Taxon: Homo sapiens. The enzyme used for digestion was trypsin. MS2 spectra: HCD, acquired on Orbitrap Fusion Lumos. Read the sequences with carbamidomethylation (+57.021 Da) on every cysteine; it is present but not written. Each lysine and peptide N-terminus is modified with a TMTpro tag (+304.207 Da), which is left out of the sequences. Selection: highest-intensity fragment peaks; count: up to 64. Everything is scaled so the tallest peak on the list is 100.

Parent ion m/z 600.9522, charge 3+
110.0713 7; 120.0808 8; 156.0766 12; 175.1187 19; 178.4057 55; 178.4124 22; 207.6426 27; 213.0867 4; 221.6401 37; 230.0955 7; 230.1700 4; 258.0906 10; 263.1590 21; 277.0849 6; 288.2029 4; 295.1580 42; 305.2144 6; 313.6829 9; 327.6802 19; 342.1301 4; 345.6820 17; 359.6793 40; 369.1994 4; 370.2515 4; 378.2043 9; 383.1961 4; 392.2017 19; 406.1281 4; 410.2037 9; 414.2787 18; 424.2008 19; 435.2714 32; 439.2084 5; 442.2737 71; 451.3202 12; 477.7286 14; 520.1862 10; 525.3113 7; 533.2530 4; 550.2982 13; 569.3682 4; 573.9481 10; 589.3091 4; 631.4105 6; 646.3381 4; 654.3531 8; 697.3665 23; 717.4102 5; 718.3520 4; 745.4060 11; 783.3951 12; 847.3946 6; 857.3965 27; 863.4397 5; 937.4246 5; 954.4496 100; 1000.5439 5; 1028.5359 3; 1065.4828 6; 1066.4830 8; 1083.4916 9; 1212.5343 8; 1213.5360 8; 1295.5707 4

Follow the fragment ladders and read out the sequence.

The precursor ion (m/z 600.9522, charge 3+) has a neutral mass of 1799.835 Da.

y fragments, read from the C-terminus, starting with one water and one proton (19.018):
y1 175.1187: +156.1009 = R
y2 288.2029: +113.0842 = L/I
y3 435.2714: +147.0685 = F
y4 550.2982: +115.0268 = D
y5 697.3665: +147.0683 = F
y6 857.3965: +160.0300 = C(+57.02)
y7 954.4496: +97.0531 = P
y8 1083.4916: +129.0420 = E
y9 1212.5343: +129.0427 = E
Between the last y ion and the whole peptide (MH+): 588.31 = tentatively H + M(+15.99), after taking off the terminal +304.21, order unknown

b series, N-terminal residue first, counted from a proton (1.007):
b1 442.2737: +441.2664 = H with the terminal +304.21
b2 589.3091: +147.0354 = M(+15.99)
b3 718.3520: +129.0429 = E
b4 847.3946: +129.0426 = E

Matched to HM(+15.99)EEPCFDFLR, 1799.830 Da calc. The mass differences alone cannot distinguish L from I.

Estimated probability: 99%
Matched peaks: y1 175.1187, y2 288.2029, y3 435.2714, y4 550.2982, y5 697.3665, y6 857.3965, y7 954.4496, y7++ 477.7286, y8 1083.4916, y9 1212.5343, b1 442.2737, b1++ 221.6401, b2 589.3091, b2++ 295.1580, b3 718.3520, b3++ 359.6793, b4 847.3946, b4++ 424.2008, y7-NH3 937.4246, y8-H2O 1065.4828, y10-CH4SO 1295.5707, b2-CH4SO 525.3113, b3-CH4SO 654.3531, b4-CH4SO 783.3951, a1 414.2787, internal PC-CO 230.0955, internal PC 258.0906, internal M(+15.99)E 277.0849, internal M(+15.99)EE 406.1281, internal PCFD 520.1862, immonium H 110.0713, immonium F 120.0808, cleaved tag 305.2144, y8-H2O 13C 1066.4830, y9 13C 1213.5360